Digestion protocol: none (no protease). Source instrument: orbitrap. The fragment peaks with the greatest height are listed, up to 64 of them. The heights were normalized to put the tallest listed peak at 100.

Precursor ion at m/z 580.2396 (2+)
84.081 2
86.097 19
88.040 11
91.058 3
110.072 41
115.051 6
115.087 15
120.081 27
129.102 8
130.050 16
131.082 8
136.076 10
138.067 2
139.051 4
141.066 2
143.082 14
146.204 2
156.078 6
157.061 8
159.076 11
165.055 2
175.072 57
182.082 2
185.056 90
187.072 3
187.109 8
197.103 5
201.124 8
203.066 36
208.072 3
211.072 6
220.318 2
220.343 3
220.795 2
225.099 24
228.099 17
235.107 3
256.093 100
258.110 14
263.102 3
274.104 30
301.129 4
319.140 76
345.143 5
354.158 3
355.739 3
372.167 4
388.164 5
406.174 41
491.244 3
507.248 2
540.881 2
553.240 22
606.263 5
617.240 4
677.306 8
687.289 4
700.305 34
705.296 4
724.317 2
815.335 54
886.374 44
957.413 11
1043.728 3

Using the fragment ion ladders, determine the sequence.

At charge 2+, a precursor m/z of 580.2396 gives a neutral mass of 1158.465 Da.

The y-ion series, read from the C-terminus, with a start of 19.018 (water plus a proton):
y1 182.082: +163.064 = Y
y2 319.140: +137.058 = H
y3 406.174: +87.034 = S
y4 553.240: +147.066 = F
y5 700.305: +147.065 = F
y6 815.335: +115.030 = D
y7 886.374: +71.039 = A
y8 957.413: +71.039 = A
Whole peptide (MH+) minus the last y ion: 202.06 = tentatively A + M, or C + V, or D + S, order unknown

Stepping through the b ions from the N-terminus, beginning from a proton (1.007):
b2 203.066: +202.059 = tentatively A + M, or C + V, or D + S, order unknown
b3 274.104: +71.038 = A
b4 345.143: +71.039 = A

Combined: (202.059 Da)AADFFSHY. These steps give only the mass of each gap.

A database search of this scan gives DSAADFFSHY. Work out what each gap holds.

- DS: calculated 202.059, observed 202.059
Peptide mass: 1158.462 Da (calculated).

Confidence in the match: 99%
Annotated peaks: 88.040 = a1; 110.072 = imm. H; 115.087 = internal AA-28; 120.081 = imm. F; 131.082 = internal SA-28; 136.076 = imm. Y; 141.066 = internal SA-18; 143.082 = internal AA; 159.076 = internal SA; 175.072 = a2; 182.082 = y1; 185.056 = b2-18; 187.072 = internal AD; 197.103 = internal SH-28; 203.066 = b2; 225.099 = internal SH; 235.107 = internal FS; 256.093 = b3-18; 258.110 = internal AAD; 263.102 = internal DF; 274.104 = b3; 301.129 = y2-18; 319.140 = y2; 345.143 = b4; 354.158 = internal FSH-18; 372.167 = internal FSH; 388.164 = y3-18; 406.174 = y3; 553.240 = y4; 700.305 = y5; 815.335 = y6; 886.374 = y7; 957.413 = y8